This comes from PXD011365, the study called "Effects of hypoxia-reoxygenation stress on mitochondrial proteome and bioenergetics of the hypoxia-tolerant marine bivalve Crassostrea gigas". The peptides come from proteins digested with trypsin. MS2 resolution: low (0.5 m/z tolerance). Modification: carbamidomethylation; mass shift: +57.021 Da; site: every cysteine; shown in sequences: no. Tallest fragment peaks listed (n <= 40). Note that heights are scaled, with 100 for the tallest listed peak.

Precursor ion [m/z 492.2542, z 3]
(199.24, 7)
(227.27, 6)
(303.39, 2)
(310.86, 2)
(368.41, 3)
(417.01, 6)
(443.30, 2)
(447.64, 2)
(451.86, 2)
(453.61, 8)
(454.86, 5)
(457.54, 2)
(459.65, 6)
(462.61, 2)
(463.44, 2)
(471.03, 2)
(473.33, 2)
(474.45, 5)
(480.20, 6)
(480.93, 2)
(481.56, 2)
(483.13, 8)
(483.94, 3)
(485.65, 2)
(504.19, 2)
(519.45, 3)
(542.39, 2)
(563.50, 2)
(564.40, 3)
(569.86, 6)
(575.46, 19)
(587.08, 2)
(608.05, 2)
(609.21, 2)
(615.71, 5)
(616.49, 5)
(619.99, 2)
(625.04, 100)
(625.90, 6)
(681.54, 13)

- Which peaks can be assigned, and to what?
  y2 +RK = 303.39; y6++ = 368.41; y10++ = 575.46; y11++ +V = 625.04; y12++ +L = 681.54; b2 +IL = 227.27; b11++ = 587.08; a2 = 199.24

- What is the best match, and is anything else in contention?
  #1 ILVGNKDDDSDRK: 99%

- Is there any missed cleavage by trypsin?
  2 altogether: after K6 and R12.

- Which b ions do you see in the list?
  b2 and b11.